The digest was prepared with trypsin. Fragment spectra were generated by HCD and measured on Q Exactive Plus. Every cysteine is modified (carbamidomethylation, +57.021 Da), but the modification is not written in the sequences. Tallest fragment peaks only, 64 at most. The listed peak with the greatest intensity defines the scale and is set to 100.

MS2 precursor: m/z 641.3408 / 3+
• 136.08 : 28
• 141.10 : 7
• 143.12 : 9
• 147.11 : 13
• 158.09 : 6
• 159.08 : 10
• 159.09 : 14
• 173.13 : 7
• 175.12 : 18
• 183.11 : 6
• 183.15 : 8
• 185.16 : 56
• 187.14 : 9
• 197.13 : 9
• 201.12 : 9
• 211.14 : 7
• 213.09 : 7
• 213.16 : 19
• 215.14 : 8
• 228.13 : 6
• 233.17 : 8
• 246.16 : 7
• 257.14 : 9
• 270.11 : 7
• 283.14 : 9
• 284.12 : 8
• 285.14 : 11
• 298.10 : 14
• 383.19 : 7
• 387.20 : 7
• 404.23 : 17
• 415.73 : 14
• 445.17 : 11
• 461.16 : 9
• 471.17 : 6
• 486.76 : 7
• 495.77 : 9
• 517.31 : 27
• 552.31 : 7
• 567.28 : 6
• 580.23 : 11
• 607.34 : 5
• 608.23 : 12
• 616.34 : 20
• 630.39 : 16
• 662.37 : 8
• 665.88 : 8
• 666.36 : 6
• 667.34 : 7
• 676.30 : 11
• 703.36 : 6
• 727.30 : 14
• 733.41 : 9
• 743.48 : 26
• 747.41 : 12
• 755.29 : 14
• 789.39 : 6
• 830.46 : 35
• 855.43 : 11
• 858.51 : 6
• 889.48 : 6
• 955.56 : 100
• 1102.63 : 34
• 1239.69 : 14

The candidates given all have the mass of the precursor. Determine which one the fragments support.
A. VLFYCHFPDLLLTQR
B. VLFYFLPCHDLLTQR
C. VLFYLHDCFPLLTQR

A: VLFYCHFPDLLLTQR. Counting the matched b and y ions gives 12 for A, 7 for B and 7 for C.

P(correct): 99%
Fragment annotation: 136.08: Imm-Y; 158.09: y1-NH3; 175.12: y1; 185.16: a2; 187.14: int LT-CO; 197.13: int LT-H2O; 213.09: int PD; 213.16: b2; 215.14: int LT; 257.14: int HF-CO; 285.14: int HF; 298.10: int CH; 387.20: y3-NH3; 404.23: y3; 445.17: int CHF; 461.16: int YCH; 471.17: int FYC; 517.31: y4; 608.23: int FYCH; 630.39: y5; 703.36: b11++; 743.48: y6; 855.43: y13++; 858.51: y7; 955.56: y8; 1102.63: y9; 1239.69: y10